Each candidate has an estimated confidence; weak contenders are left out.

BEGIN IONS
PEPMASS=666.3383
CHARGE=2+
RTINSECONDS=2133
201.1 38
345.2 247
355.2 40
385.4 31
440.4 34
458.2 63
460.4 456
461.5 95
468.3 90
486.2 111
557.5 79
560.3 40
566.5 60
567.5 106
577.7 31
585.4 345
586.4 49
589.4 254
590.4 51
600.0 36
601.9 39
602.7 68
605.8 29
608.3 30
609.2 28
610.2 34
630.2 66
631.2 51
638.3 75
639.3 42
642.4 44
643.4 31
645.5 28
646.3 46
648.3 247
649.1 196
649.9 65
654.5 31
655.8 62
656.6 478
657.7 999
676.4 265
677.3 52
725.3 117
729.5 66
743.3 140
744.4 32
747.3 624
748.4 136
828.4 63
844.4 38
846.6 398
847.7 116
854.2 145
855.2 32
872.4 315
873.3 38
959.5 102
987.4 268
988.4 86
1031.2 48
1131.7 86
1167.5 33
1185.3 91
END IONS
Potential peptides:
  AETALVASEDPTK: 99%
Modified residues: none
Chemical formula: C56H94N14O23
Calculated monoisotopic mass: 1330.6616 Da
Error: +0.3 ppm
From protein: Aconitate hydratase (SAMN02745229_03088, A0A1M6B4F6)
Protein's organism: Butyrivibrio fibrisolvens
Measured neutral mass: 1330.662 Da
Identified fragments: {"p-H2O++": 657.7, "y7": 747.3, "y4": 460.4, "y8": 846.6, "b6": 585.4, "b9": 872.4, "b10": 987.4, "y6": 676.4, "y5": 589.4, "y3": 345.2, "b9-H2O": 854.2, "b8": 743.3, "y7 iso1": 748.4, "b8-H2O": 725.3, "y8 iso1": 847.7, "b5": 486.2, "b6-H2O": 567.5, "y9": 959.5, "y4 iso1": 461.5, "b5-H2O": 468.3, "y11": 1131.7, "b10 iso1": 988.4, "b7-H2O": 638.3, "y8-H2O": 828.4, "a5": 458.2, "y11++": 566.5, "y6 iso1": 677.3, "y5 iso1": 590.4, "b6 iso1": 586.4, "b4-H2O": 355.2, "b9 iso1": 873.3, "b2": 201.1, "b12-H2O": 1167.5, "b8 iso1": 744.4, "b9-H2O iso1": 855.2}

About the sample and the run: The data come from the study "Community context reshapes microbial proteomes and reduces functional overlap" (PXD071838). Digest: trypsin. Ions fragmented via CID. Expect fragment mass errors of up to 0.5 m/z.